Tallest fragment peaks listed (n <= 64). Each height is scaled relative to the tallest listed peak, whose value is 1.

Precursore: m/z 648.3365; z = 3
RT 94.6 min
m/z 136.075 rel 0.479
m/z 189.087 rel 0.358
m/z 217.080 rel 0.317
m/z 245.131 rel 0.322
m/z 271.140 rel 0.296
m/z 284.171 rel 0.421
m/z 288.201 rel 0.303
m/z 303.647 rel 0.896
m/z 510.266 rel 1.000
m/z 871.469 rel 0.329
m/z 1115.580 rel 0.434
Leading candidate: SENGVIIDPFFLTPEHK - 0.90
Formula: C90H135N21O27 | Monoisotopic mass: 1941.9836 Da | Precursor error: +2.1 ppm | Share of listed intensity explained: 61% | Bond coverage: 5 of 16 | Taxon: Streptococcus mutans | Order taken from the database: S1-E2, N3-D8, P9-F10, F11-T13, P14-E15, H16-K17
Fragment matches:
510.266 y4
1115.580 y9
284.171 y2
189.087 a2
871.469 y7
217.080 b2
271.140 int. NGV

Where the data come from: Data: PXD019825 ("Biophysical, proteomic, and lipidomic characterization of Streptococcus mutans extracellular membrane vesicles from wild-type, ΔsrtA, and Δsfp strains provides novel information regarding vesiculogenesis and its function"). Material from Streptococcus mutans serotype C was analysed. Experimental condition: material: cytoplasmic membrane; medium: Terleckyj defined medium; genotype: sfp deletion. Proteolysis was carried out with trypsin. These spectra were measured on Q Exactive HF.